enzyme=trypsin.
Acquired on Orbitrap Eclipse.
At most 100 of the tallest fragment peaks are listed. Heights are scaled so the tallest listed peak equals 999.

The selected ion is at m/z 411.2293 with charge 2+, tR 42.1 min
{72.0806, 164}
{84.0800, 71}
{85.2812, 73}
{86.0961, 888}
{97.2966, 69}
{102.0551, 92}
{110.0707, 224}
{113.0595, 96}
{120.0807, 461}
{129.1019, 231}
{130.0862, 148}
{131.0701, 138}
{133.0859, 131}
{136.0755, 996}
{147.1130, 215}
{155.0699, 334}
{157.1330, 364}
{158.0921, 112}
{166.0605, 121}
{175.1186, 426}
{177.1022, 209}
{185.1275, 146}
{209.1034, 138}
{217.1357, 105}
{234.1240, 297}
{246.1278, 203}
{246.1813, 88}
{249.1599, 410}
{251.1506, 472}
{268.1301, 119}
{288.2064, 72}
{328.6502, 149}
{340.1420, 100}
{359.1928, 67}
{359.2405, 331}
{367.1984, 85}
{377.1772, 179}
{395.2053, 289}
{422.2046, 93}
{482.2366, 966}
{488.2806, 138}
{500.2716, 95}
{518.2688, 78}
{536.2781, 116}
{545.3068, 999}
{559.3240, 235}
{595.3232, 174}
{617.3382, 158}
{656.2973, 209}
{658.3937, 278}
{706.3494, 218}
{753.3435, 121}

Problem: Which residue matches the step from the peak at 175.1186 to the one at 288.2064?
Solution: gap=113.0878; residue=leucine or isoleucine (L/I); residue mass=113.0841

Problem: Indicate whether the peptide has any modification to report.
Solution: No, there is none to report.

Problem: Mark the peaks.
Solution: [(175.1186, "y1"), (288.2064, "y2"), (359.2405, "y3"), (488.2806, "y4"), (545.3068, "y5"), (658.3937, "y6"), (158.0921, "y1-NH3"), (249.1599, "a2"), (86.0961, "immonium L/I"), (102.0551, "immonium E"), (136.0755, "immonium Y")]

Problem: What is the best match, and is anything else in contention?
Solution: YLGEALR (prob. 0.99)